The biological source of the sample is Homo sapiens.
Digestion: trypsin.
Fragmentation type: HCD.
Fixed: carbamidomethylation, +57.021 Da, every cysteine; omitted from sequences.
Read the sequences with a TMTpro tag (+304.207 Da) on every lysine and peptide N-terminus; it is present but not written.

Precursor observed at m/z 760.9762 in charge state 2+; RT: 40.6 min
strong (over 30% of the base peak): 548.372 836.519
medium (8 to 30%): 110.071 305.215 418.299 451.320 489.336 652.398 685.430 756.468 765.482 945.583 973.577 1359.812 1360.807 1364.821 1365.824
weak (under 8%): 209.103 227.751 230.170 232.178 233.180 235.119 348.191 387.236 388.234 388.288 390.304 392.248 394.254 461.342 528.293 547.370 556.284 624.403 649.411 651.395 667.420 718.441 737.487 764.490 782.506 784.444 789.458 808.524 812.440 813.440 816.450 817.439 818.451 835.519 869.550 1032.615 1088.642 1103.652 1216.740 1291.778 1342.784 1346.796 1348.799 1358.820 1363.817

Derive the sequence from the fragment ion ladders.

Precursor: m/z 760.9762; charge: 2+; neutral mass: 1519.938 Da.

y series, C-terminal end first, starting from the mass of water plus a proton (19.018):
y1 451.320: +432.302 = K(+304.21)
y2 548.372: +97.052 = P
y3 685.430: +137.058 = H
y4 756.468: +71.038 = A
y5 869.550: +113.082 = L/I
y6 1032.615: +163.065 = Y
y7 1103.652: +71.037 = A
Remaining mass between the last y ion and MH+: 417.29 = L/I with the terminal +304.21

With a proton (1.007) as the starting point, the b ladder from the N-terminus reads:
b1 418.299: +417.292 = L/I with the terminal +304.21
b2 489.336: +71.037 = A
b3 652.398: +163.062 = Y
b4 765.482: +113.084 = L/I
b5 836.519: +71.037 = A
b6 973.577: +137.058 = H
Difference between MH+ less water and the last b ion: 529.36 = possibly K(+304.21) + P (order not shown)

We match the spectrum to LAYIAHPK, calculated mass 1519.937 Da. The ladders do not distinguish L from I.

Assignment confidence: near certain, 99%
What each peak is:
110.071 → imm(H)
209.103 → AH internal
235.119 → HP internal
305.215 → tag ion
348.191 → AYI internal
390.304 → a1
418.299 → b1
451.320 → y1
461.342 → a2
489.336 → b2
548.372 → y2
624.403 → a3
652.398 → b3
667.420 → y3-18
685.430 → y3
737.487 → a4
756.468 → y4
765.482 → b4
808.524 → a5
836.519 → b5
869.550 → y5
945.583 → a6
973.577 → b6
1032.615 → y6
1103.652 → y7